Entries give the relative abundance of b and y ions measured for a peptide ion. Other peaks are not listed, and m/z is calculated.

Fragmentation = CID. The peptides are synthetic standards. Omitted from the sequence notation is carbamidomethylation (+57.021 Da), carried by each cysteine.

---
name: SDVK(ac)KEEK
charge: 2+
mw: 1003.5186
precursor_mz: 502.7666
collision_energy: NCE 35
mz_array: [147.113, 203.066, 267.150, 276.155, 300.671, 302.135, 352.203, 401.737, 405.198, 429.714, 459.251, 472.240, 533.293, 600.335, 703.398, 729.378, 802.467, 858.420, 917.494]
intensity_array: [0.04, 0.04, 0.01, 0.22, 0.02, 0.06, 0.04, 1.00, 0.07, 0.03, 0.10, 0.15, 0.15, 0.03, 0.24, 0.33, 0.09, 0.17, 0.01]
annotation: ["y1", "b2", "y4++", "y2", "b5++", "b3", "y5++", "y6++", "y3", "b7++", "y7++", "b4", "y4", "b5", "y5", "b6", "y6", "b7", "y7"]

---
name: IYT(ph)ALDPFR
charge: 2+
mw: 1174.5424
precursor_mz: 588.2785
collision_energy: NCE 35
mz_array: [175.119, 277.155, 322.187, 419.240, 450.205, 458.169, 529.206, 531.736, 534.267, 642.290, 647.351, 718.388, 757.317, 899.402, 1001.438, 1062.466]
intensity_array: [0.02, 0.19, 0.03, 1.00, 0.02, 0.12, 0.16, 0.22, 0.99, 0.16, 0.49, 0.26, 0.50, 0.51, 0.01, 0.06]
annotation: ["y1", "b2", "y2", "y3", "y7++", "b3", "b4", "y8++", "y4", "b5", "y5", "y6", "b6", "y7", "b8", "y8"]

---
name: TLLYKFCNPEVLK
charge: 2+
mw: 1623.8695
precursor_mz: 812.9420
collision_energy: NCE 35
mz_array: [260.197, 328.223, 359.265, 463.744, 488.308, 491.286, 520.765, 567.802, 569.292, 585.361, 619.381, 633.813, 649.334, 683.347, 699.404, 705.876, 739.889, 762.418, 766.450, 859.434, 926.480, 1006.503, 1040.523, 1134.598, 1137.576, 1266.619, 1297.661, 1365.687, 1410.745, 1478.771]
intensity_array: [0.05, 0.16, 0.06, 0.06, 0.02, 0.10, 0.03, 0.09, 0.03, 0.22, 0.06, 0.07, 0.38, 0.05, 0.15, 0.67, 0.02, 0.06, 0.20, 0.37, 0.09, 1.00, 0.14, 0.39, 0.02, 0.08, 0.20, 0.16, 0.06, 0.09]
annotation: ["y2", "b3", "y3", "b7++", "y4", "b4", "b8++", "y9++", "b9++", "y5", "b5", "b10++", "y10++", "b11++", "y6", "y11++", "b12++", "y12++", "b6", "y7", "b7", "y8", "b8", "y9", "b9", "b10", "y10", "b11", "y11", "b12"]

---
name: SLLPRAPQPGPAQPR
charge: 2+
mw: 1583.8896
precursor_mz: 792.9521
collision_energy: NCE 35
mz_array: [272.172, 314.207, 400.230, 411.260, 425.730, 471.267, 474.257, 509.775, 557.822, 567.361, 568.320, 587.826, 593.341, 625.342, 636.352, 638.398, 657.370, 692.894, 705.896, 722.394, 735.451, 749.436, 850.453, 863.510, 947.506, 960.562, 1017.584, 1018.543, 1114.637, 1174.644, 1185.674, 1271.697, 1313.732, 1410.785]
intensity_array: [0.09, 0.03, 0.04, 0.02, 0.01, 0.02, 0.03, 0.02, 0.03, 0.28, 0.16, 0.02, 0.08, 0.06, 0.41, 0.18, 0.02, 0.13, 0.14, 0.56, 0.05, 0.13, 0.05, 0.51, 1.00, 0.03, 0.18, 0.67, 0.04, 0.02, 0.14, 0.02, 0.39, 0.06]
annotation: ["y2", "b3", "y3", "b4", "y8++", "y4", "y9++", "y10++", "b11++", "b5", "y5", "y11++", "b12++", "y6", "y12++", "b6", "b13++", "y13++", "b14++", "y7", "b7", "y14++", "y8", "b8", "y9", "b9", "b10", "y10", "b11", "y11", "b12", "y12", "b13", "b14"]

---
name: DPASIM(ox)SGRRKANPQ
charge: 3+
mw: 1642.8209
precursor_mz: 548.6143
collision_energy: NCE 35
mz_array: [213.087, 244.129, 284.124, 371.156, 466.219, 484.240, 507.284, 580.801, 637.343, 643.835, 680.859, 700.857, 716.378, 749.383]
intensity_array: [0.05, 0.29, 0.14, 0.10, 0.10, 0.14, 0.10, 0.29, 0.33, 0.24, 1.00, 0.43, 0.86, 0.14]
annotation: ["b2", "y2", "b3", "b4", "b9++", "b5", "y9++", "y10++", "y11++", "b12++", "y12++", "b13++", "y13++", "b14++"]

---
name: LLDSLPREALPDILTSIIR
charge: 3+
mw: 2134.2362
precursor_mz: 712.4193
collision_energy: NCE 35
mz_array: [227.175, 288.203, 342.202, 398.240, 401.287, 408.271, 429.234, 488.319, 498.280, 514.311, 542.318, 554.822, 570.853, 589.367, 603.348, 639.371, 660.862, 702.451, 717.404, 773.946, 795.472, 797.470, 815.535, 824.469, 854.012, 867.985, 897.528, 924.515, 930.562, 955.041, 981.070, 995.552, 1011.583, 1027.615, 1108.636, 1140.699, 1320.716, 1433.800]
intensity_array: [0.03, 0.05, 0.05, 0.02, 0.11, 0.01, 0.06, 0.31, 0.26, 1.00, 0.25, 0.31, 0.17, 0.50, 0.08, 0.03, 0.10, 0.37, 0.08, 0.29, 0.03, 0.94, 0.18, 0.30, 0.03, 0.05, 0.15, 0.11, 0.08, 0.95, 0.12, 0.20, 0.06, 0.77, 0.79, 0.03, 0.02, 0.02]
annotation: ["b2", "y2", "b3", "b7++", "y3", "y7++", "b4", "y4", "b9++", "y9++", "b5", "b10++", "y10++", "y5", "b11++", "b6", "b12++", "y6", "b13++", "b14++", "b7", "y14++", "y7", "b15++", "y15++", "b16++", "y16++", "b8", "y8", "y17++", "b18++", "b9", "y18++", "y9", "b10", "y10", "b12", "b13"]

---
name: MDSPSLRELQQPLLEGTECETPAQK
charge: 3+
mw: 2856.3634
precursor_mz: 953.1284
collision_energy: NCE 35
mz_array: [334.107, 346.208, 394.192, 431.159, 443.261, 481.716, 515.255, 518.192, 532.240, 544.309, 560.751, 579.285, 625.272, 631.276, 643.314, 673.352, 681.814, 691.840, 748.382, 786.882, 787.377, 804.924, 833.382, 850.912, 869.446, 897.956, 914.941, 916.419, 962.425, 971.483, 1013.002, 1029.503, 1036.004, 1063.472, 1093.017, 1114.055, 1120.494, 1157.562, 1170.597, 1208.062, 1214.113, 1249.536, 1256.588, 1262.639, 1285.620, 1292.107, 1306.155, 1356.136, 1362.621, 1363.669, 1382.673, 1475.705, 1495.757, 1572.757, 1608.841, 1737.884]
intensity_array: [0.01, 0.04, 0.03, 0.03, 0.42, 0.03, 0.05, 0.04, 0.03, 0.14, 0.04, 0.06, 0.10, 0.04, 0.13, 0.08, 0.12, 0.06, 0.26, 0.26, 0.23, 0.29, 0.25, 0.12, 0.64, 0.21, 0.09, 0.10, 0.06, 0.04, 0.13, 0.12, 0.03, 0.18, 0.09, 0.03, 0.44, 0.35, 0.08, 1.00, 0.09, 0.25, 0.05, 0.14, 0.40, 0.12, 0.09, 0.31, 0.12, 0.08, 0.01, 0.03, 0.04, 0.09, 0.04, 0.04]
annotation: ["b3", "y3", "b7++", "b4", "y4", "y8++", "b9++", "b5", "y9++", "y5", "y10++", "b10++", "y11++", "b6", "b11++", "y6", "y12++", "b12++", "b13++", "y14++", "b7", "b14++", "y7", "y15++", "b15++", "b16++", "y16++", "b8", "y8", "y17++", "b18++", "b9", "y18++", "y9", "b19++", "y19++", "y10", "b10", "y20++", "b21++", "y21++", "y11", "b22++", "y22++", "b11", "b23++", "y23++", "b24++", "y12", "y24++", "b12", "y13", "b13", "y14", "b14", "b15"]

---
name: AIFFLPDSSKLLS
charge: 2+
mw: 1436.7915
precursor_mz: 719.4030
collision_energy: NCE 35
mz_array: [219.134, 332.218, 460.313, 479.265, 480.274, 547.345, 553.808, 592.349, 610.340, 627.342, 634.377, 666.882, 683.884, 689.402, 804.429, 846.457, 891.461, 959.541, 978.493, 1106.609, 1219.672, 1253.678]
intensity_array: [0.01, 0.02, 0.02, 0.14, 0.04, 0.07, 0.03, 0.36, 0.47, 0.12, 0.04, 1.00, 0.05, 0.11, 0.01, 0.55, 0.02, 0.06, 0.02, 0.10, 0.30, 0.02]
annotation: ["y2", "y3", "y4", "b4", "y9++", "y5", "y10++", "b5", "b11++", "y11++", "y6", "b12++", "y12++", "b6", "b7", "y8", "b8", "y9", "b9", "y10", "b11", "y11"]

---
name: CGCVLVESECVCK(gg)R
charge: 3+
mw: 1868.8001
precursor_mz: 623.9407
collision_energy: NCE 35
mz_array: [175.119, 218.059, 289.147, 338.682, 378.090, 417.257, 418.697, 477.158, 483.218, 526.734, 577.287, 590.242, 591.255, 640.790, 676.356, 689.311, 697.332, 746.866, 818.354, 826.881, 836.387, 848.352, 855.392, 905.386, 965.429, 1034.428, 1052.461, 1181.504, 1194.459, 1293.527]
intensity_array: [0.01, 0.13, 0.05, 0.08, 0.26, 0.29, 0.25, 0.26, 0.07, 0.69, 0.92, 0.48, 0.63, 0.49, 0.56, 0.40, 1.00, 0.70, 0.33, 0.72, 0.46, 0.08, 0.24, 0.05, 0.08, 0.07, 0.19, 0.04, 0.04, 0.02]
annotation: ["y1", "b2", "y3++", "y4++", "b3", "y2", "y5++", "b4", "y6++", "y7++", "y3", "b5", "y8++", "y9++", "y4", "b6", "y10++", "y11++", "b7", "y12++", "y5", "b13++", "y13++", "b8", "y6", "b9", "y7", "y8", "b10", "b11"]

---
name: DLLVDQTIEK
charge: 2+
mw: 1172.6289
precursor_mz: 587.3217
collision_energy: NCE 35
mz_array: [229.118, 276.155, 342.202, 389.239, 441.271, 473.266, 490.287, 529.808, 556.298, 618.346, 684.356, 733.373, 785.404, 832.441, 898.488, 945.525, 1027.531]
intensity_array: [0.34, 0.06, 0.56, 0.05, 0.35, 0.35, 0.08, 0.02, 0.06, 0.08, 0.05, 1.00, 0.04, 1.00, 0.06, 0.39, 0.08]
annotation: ["b2", "y2", "b3", "y3", "b4", "y8++", "y4", "y9++", "b5", "y5", "b6", "y6", "b7", "y7", "b8", "y8", "b9"]